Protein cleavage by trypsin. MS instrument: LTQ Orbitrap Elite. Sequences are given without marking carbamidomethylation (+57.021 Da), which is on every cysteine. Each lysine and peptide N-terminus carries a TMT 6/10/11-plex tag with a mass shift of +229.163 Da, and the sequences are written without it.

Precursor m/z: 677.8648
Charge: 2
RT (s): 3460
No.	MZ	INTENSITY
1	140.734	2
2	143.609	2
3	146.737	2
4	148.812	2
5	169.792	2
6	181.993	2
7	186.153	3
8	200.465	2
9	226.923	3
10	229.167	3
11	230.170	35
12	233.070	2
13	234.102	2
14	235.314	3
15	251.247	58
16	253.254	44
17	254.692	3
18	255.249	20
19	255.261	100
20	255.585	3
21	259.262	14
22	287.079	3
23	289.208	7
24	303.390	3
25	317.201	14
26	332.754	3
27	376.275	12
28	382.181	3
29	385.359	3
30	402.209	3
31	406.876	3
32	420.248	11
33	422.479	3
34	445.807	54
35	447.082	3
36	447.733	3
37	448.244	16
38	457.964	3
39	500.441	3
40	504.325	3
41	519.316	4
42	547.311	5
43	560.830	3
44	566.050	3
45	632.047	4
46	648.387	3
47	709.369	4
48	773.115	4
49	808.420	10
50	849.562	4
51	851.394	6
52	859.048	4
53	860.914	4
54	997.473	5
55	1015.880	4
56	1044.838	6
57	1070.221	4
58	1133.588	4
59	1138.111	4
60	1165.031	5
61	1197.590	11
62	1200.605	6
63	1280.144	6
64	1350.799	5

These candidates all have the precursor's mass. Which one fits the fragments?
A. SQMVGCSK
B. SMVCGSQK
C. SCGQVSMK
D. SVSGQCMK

Option: B; peptide: SMVCGSQK.

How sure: 0.99
Explained peaks: 376.275 -> y_1, 648.387 -> y_4, 808.420 -> y_5, 317.201 -> b_1, 448.244 -> b_2, 547.311 -> b_3, 851.394 -> b_6, 289.208 -> a_1, 420.248 -> a_2, 519.316 -> a_3, 230.170 -> intact tag